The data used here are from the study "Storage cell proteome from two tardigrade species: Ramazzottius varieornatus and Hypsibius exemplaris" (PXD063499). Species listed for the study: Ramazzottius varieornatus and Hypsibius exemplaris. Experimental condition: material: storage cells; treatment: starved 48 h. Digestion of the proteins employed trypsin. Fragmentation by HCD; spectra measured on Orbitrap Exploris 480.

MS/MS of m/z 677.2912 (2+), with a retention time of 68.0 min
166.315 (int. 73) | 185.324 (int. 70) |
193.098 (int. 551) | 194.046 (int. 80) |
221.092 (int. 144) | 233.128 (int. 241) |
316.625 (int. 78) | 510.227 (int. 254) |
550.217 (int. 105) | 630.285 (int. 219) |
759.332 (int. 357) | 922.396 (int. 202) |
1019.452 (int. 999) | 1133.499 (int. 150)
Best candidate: GYNPYEYYER - confident, 99%
PTMs: none
Formula: C63H80N14O20
Theoretical neutral mass: 1352.5673 Da
Mass error: +0.4 ppm
Bond coverage: 5 of 9
Protein match: Alpha-1,4 glucan phosphorylase (BV898_09343, A0A1W0WMT9)
Position in protein: 726-735
Organism: Hypsibius exemplaris
Precursor neutral mass: 1352.568 Da
Labelled peaks: 193.098 is a2, 221.092 is b2, 510.227 is y7++, 630.285 is y4, 759.332 is y5, 922.396 is y6, 1019.452 is y7, 1133.499 is y8